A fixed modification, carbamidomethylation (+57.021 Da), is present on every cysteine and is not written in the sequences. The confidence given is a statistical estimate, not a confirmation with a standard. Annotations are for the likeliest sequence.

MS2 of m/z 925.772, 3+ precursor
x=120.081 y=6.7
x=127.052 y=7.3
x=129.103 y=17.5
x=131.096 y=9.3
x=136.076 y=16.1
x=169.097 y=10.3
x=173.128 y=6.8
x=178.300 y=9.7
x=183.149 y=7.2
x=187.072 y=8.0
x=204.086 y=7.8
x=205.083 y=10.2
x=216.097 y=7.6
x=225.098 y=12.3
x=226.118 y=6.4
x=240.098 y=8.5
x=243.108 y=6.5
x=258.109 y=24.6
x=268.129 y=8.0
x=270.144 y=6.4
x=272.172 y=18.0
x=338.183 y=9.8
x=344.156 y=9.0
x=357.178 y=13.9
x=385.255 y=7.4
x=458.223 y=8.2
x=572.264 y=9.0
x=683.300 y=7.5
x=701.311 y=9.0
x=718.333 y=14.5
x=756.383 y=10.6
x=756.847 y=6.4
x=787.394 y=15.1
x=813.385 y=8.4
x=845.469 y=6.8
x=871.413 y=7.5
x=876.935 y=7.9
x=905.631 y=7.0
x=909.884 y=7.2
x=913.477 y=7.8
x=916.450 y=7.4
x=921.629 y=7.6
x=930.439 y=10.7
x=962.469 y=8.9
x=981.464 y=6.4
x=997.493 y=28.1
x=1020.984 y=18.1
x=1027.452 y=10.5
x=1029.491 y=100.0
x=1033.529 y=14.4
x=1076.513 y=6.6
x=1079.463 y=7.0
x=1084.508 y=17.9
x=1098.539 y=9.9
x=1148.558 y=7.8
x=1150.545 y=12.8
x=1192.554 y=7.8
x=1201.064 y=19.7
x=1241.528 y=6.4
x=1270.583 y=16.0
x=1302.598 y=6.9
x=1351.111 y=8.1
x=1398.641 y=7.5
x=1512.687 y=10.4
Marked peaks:
272.172	y_2 +PR
385.255	y_3 +L
756.383	y_6 +SHM(+15.99)
871.413	y_7 +D
1098.539	y_9 +VQ
1270.583	y_11 +GD
1398.641	y_12 +Q
1512.687	y_13 +N
756.847	y_13^2
813.385	y_14^2 +L
930.439	y_16^2 +SF
1029.491	y_18^2 +PT
1201.064	y_21^2 +TNQ
718.333	b_7
1150.545	b_11
981.464	y_8-18
997.493	y_18-64^2
1020.984	y_18-17^2
1084.508	y_19-18^2
1192.554	y_21-17^2
258.109	b_3-18
357.178	b_4-18
458.223	b_5-18
572.264	b_6-18
701.311	b_7-17
216.097	TN internal
225.098	SH internal
226.118	QP internal
243.108	NQ internal
344.156	TNQ internal
120.081	imm F
Suggested sequence: TSSVTNQPTSFLNQGDVQDSHM(+15.99)LPR (confidence 0.99)
Molecular formula: C115H183N35O43S
Theoretical neutral mass: 2774.2930 Da
Explained intensity: 61%
Stretches of unproven order: T1-V4, T5-Q7, P8-T9, S10-F11, G15-D16, V17-Q18, S20-M22, P24-R25

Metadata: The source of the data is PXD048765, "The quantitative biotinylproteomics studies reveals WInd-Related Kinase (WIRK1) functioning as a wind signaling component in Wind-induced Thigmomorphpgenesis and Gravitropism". The sample was prepared from Arabidopsis thaliana. Instrument of acquisition: Orbitrap Fusion Lumos.